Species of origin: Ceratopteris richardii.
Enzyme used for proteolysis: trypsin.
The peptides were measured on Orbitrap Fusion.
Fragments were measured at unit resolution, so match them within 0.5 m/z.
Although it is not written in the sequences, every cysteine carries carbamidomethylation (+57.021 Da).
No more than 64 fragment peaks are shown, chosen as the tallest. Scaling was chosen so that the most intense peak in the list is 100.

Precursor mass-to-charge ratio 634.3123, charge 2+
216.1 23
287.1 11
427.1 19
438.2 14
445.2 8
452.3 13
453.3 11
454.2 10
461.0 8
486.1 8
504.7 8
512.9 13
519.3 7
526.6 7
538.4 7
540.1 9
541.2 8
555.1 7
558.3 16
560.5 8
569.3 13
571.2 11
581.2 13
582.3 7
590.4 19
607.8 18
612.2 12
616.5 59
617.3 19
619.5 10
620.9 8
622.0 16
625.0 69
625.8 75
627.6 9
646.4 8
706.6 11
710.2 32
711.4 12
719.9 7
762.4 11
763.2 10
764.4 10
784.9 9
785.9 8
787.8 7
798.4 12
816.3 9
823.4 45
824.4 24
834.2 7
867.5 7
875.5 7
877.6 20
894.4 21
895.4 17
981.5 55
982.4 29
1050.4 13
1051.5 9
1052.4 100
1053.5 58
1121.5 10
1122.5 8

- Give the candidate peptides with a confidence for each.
  SQASALEEYAAK
Estimated confidence: very high, 99%

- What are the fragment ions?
  216.1 is b2 | 287.1 is b3 | 427.1 is b5-H2O | 445.2 is b5 | 452.3 is y4 | 540.1 is b6-H2O | 558.3 is b6 | 581.2 is y5 | 625.0 is prec-H2O++ | 710.2 is y6 | 711.4 is y6 iso1 | 798.4 is b8-H2O | 816.3 is b8 | 823.4 is y7 | 824.4 is y7 iso1 | 894.4 is y8 | 981.5 is y9 | 982.4 is y9 iso1 | 1050.4 is b10 | 1051.5 is b10 iso1 | 1052.4 is y10 | 1053.5 is y10 iso1 | 1121.5 is b11 | 1122.5 is b11 iso1

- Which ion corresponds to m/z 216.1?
  m/z 216.1: b2, the first 2 residues (SQ), charge 1+.

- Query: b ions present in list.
  b2, b3, b5, b6, b8, b10 and b11.

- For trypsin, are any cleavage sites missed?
  The peptide contains none.